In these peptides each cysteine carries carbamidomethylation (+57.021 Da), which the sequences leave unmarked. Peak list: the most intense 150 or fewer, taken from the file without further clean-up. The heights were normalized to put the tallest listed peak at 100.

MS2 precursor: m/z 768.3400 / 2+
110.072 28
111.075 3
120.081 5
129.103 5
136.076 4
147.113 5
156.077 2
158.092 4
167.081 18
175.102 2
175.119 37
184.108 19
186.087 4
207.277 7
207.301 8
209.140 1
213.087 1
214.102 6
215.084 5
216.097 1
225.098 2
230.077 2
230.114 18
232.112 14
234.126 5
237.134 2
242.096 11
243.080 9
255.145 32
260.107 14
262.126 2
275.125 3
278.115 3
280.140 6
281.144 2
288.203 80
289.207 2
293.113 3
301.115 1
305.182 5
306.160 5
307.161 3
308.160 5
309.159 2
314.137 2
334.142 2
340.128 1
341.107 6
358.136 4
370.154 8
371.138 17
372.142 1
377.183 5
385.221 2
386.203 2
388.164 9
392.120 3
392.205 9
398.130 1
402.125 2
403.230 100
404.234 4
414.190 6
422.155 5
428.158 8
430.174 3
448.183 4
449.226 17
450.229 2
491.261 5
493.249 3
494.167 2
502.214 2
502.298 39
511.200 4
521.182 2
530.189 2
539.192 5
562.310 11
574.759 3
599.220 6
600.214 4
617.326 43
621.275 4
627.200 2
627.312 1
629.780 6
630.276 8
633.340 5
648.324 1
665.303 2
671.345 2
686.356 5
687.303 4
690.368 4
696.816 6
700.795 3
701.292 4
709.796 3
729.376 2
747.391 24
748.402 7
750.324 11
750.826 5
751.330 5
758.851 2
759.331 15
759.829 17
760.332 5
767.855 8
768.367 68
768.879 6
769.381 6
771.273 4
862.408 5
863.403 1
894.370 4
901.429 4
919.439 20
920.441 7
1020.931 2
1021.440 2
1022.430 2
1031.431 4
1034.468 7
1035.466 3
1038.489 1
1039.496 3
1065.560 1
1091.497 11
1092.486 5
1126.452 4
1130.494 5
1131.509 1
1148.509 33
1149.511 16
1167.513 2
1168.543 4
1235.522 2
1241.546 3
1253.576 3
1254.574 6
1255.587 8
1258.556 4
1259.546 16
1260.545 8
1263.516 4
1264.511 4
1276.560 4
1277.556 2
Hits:
- QMQGGDGDGGALGHHV [99%]
Theoretical neutral mass: 1534.6583 Da; Error: +4.7 ppm; Bonds covered: 13 of 15; From protein: Septin-2 (SEPTIN2, Q15019); Taxon: Homo sapiens; Residues whose order the peaks leave open: Q1-M2, G7-D8
Peaks accounted for: immonium H (110.07) | immonium H iso1 (111.08) | int. QG-CO (158.09) | int. QG (186.09) | int. GGD (230.08) | a2+ (232.11) | y2-H2O+ (237.13) | b2-H2O+ (242.10) | b2-NH3+ (243.08) | y2+ (255.15) | b2+ (260.11) | int. HH (275.13) | int. DGGA (301.12) | int. QGGD (358.14) | b3-H2O+ (370.15) | b3-NH3+ (371.14) | b3-NH3+ iso1 (372.14) | b3+ (388.16) | y3+ (392.21) | b4-NH3+ (428.16) | y4+ (449.23) | y4+ iso1 (450.23) | b5+ (502.21) | y5+ (562.31) | y13++ (574.76) | b6-H2O+ (599.22) | b6-NH3+ (600.21) | y14-H2O++ (629.78) | y14-NH3++ (630.28) | y6+ (633.34) | y7+ (690.37) | b15-H2O++ (700.80) | b15-H2O++ iso1 (701.29) | b15++ (709.80) | y8+ (747.39) | prec-H2O++ (759.33) | prec-NH3++ (759.83) | prec-NH3++ iso1 (760.33) | b8-H2O+ (771.27) | y10-H2O+ (901.43) | y10+ (919.44) | y10+ iso1 (920.44) | y11+ (1034.47) | y11+ iso1 (1035.47) | y12+ (1091.50) | b13-H2O+ (1126.45) | y13-H2O+ (1130.49) | y13+ (1148.51) | y13+ iso1 (1149.51) | y14-H2O+ (1258.56) | y14-NH3+ (1259.55) | y14-NH3+ iso1 (1260.55) | b14-H2O+ (1263.52) | b14-H2O+ iso1 (1264.51) | y14+ (1276.56) | y14+ iso1 (1277.56)

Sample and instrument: The sample was prepared from Homo sapiens. MS2 fragmentation method: HCD.